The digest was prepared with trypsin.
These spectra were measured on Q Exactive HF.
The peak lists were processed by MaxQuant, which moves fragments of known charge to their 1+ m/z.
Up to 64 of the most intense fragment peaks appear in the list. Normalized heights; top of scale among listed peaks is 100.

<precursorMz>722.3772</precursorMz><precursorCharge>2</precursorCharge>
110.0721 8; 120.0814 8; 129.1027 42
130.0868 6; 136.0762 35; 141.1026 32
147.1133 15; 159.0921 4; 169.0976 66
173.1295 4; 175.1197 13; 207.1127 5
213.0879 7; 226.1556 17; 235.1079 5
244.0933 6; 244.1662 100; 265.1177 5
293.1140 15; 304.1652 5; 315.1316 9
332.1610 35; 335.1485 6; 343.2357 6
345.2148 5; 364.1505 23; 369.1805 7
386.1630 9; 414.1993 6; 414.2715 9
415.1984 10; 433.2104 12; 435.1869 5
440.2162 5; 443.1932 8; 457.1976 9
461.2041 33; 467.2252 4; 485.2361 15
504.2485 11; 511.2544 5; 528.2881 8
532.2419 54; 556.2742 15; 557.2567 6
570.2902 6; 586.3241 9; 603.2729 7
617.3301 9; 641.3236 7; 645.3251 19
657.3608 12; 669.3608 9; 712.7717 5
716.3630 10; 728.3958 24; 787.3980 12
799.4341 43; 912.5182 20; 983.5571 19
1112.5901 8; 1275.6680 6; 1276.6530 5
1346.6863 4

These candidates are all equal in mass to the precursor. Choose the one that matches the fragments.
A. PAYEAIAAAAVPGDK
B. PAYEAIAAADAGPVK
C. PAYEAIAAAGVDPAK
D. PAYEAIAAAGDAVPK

D

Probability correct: 99%
Peak assignments: y2 (244.1662); b2 (169.0976); b5 (532.2419); y9 (799.4341); y1-H2O (129.1027); b3 (332.1610); Imm-Y (136.0762); b4 (461.2041); a2 (141.1026); y8 (728.3958); int. AYE (364.1505); y10 (912.5182); b6 (645.3251); y11 (983.5571); y2-H2O (226.1556); y1 (147.1133); int. YE (293.1140); a4 (433.2104); y7 (657.3608); b8 (787.3980); a5 (504.2485); b7 (716.3630); y4 (414.2715); y6 (586.3241); a6 (617.3301); int. AAGD (315.1316); b4-H2O (443.1932); y12 (1112.5901); y3 (343.2357); y1-NH3 (130.0868); y13 (1275.6680); int. AGD (244.0933); int. AY-CO (207.1127); int. YE-CO (265.1177); int. AY (235.1079); int. AYEA (435.1869); a3 (304.1652); y14 (1346.6863)